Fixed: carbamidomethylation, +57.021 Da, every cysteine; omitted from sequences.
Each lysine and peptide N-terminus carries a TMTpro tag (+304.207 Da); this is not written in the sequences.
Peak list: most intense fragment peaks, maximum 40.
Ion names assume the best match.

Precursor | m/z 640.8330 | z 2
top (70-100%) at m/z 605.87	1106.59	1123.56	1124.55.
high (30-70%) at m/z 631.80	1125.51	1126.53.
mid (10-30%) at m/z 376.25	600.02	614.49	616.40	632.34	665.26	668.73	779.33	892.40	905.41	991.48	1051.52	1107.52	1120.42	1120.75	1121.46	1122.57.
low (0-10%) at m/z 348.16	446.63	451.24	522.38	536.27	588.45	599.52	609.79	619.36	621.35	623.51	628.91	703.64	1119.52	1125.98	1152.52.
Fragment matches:
616.40,y5
905.41,y7
376.25,b1
536.27,b2
665.26,b3
779.33,b4
892.40,b5
991.48,b6
1106.59,b7
348.16,a1
631.80,prec-H2O^2+
1107.52,b7 isotope
Top candidate: ACENIVDR
Assignment confidence: very strong
Chemical formula: C46[13C]7H90N14[15N]2O18S | Calculated monoisotopic mass: 1279.6515 Da | Intensity explained: 33% | Bonds covered: 7 of 7 | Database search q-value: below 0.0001 | Observed mass: 1279.651 Da | Order taken from the database: none

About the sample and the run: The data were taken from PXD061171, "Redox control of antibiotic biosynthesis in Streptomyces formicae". Origin (species): Streptomyces formicae. The sample: material: whole-cell biomass; medium: SFM agar; time: 5 days growth. Peptides were produced with trypsin as the protease. Fragment spectra were generated by CID and measured on Orbitrap Eclipse. Fragments were measured at unit resolution, so match them within 0.5 m/z.